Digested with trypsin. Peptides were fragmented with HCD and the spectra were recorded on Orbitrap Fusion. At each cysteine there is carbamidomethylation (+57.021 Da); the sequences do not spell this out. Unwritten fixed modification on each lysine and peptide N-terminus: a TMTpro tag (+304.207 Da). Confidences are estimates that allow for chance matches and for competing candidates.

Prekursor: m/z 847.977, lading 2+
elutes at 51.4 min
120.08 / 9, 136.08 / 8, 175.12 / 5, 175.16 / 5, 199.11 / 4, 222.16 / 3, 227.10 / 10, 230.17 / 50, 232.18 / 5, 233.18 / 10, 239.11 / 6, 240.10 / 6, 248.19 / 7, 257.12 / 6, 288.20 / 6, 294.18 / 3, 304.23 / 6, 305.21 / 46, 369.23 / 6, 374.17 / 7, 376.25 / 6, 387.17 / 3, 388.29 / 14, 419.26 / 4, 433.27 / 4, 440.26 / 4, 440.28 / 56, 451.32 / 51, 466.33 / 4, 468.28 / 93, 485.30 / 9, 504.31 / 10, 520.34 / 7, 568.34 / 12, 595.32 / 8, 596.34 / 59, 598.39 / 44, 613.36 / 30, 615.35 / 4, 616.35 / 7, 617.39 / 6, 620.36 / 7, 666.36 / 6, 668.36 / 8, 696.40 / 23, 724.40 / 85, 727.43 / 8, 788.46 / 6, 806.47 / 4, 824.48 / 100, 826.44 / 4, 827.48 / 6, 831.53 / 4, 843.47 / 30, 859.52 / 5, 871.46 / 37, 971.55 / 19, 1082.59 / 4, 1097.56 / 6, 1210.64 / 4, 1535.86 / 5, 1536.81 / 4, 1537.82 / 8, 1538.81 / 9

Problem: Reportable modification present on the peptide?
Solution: No modification to report.

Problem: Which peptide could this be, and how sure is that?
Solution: YQQFPEFK, probability 99%

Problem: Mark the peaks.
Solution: {"120.08": "immonium F", "136.08": "immonium Y", "199.11": "int(PE-CO)", "227.10": "int(PE)", "257.12": "int(QQ)", "305.21": "whole tag", "374.17": "int(FPE)", "440.28": "a1", "451.32": "y1", "468.28": "b1", "568.34": "a2", "596.34": "b2", "598.39": "y2", "696.40": "a3", "724.40": "b3", "727.43": "y3", "806.47": "y4-H2O", "824.48": "y4", "843.47": "a4", "871.46": "b4", "971.55": "y5", "1082.59": "y6-NH3", "1097.56": "b6", "1210.64": "y7-NH3"}

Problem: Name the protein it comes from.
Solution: COX15 homolog, cytochrome c oxidase assembly protein (Yeast), isoform CRA_a (Cox15, A6JHD6), residues 128 to 135.

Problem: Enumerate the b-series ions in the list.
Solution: b1, b2, b3, b4 and b6.

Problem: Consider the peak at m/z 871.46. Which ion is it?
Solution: Ion b4 is the peak at m/z 871.46: the first 4 residues (YQQF), charge 1+.